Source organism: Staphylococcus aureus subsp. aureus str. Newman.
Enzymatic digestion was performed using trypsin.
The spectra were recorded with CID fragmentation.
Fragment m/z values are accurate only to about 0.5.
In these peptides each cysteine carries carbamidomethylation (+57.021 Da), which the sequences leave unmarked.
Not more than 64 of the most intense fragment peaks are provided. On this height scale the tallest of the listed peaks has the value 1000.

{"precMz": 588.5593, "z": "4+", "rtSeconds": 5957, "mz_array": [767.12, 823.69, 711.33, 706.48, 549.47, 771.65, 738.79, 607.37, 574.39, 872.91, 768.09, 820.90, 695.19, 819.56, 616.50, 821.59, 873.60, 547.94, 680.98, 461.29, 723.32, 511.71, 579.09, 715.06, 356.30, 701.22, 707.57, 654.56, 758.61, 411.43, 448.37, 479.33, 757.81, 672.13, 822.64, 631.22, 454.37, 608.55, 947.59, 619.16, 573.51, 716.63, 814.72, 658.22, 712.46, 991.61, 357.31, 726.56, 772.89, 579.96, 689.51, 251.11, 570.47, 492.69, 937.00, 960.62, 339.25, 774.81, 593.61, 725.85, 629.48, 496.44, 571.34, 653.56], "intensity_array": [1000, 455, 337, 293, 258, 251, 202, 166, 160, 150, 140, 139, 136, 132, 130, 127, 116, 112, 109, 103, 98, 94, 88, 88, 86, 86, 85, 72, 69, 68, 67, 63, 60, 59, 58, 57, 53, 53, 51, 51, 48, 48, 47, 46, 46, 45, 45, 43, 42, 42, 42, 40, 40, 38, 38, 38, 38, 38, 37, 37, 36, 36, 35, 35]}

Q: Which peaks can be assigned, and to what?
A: 461.29 is y3 +FER[Label:13C(6)15N(4)], 574.39 is y4 +L, 711.33 is y5 +H, 356.30 is y5^2, 616.50 is y10^2, 680.98 is y11^2 +E, 767.12 is y13^2 +GD, 511.71 is y13^3, 823.69 is y14^2 +I, 549.47 is y14^3, 872.91 is y15^2 +V, 701.22 is y18^3 +EVQ, 251.11 is b2 +HI, 479.33 is b4 +EV, 607.37 is b5 +Q, 706.48 is b6 +V, 819.56 is b7 +I, 991.61 is b9 +GD, 629.48 is b11^2 +EH, 715.06 is b13^2 +GN, 771.65 is b14^2 +I, 820.90 is b15^2 +V, 723.32 is b19^3, 547.94 is y9^2 or b15^3, 738.79 is y19^3 or y12^2, 608.55 is b5 iso1, 707.57 is b6 iso1, 712.46 is y5 iso1

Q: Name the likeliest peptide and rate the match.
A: HIEVQVIGDEHGNIVHLFER[Label:13C(6)15N(4)] (99%)

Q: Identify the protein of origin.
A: Pyruvate carboxylase (pycA, A0A0H3JRU9), residues 211 to 230.

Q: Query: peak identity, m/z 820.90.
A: The peak at m/z 820.90 comes from b15^2, that is, the first 15 residues (HIEVQVIGDEHGNIV), charge 2+.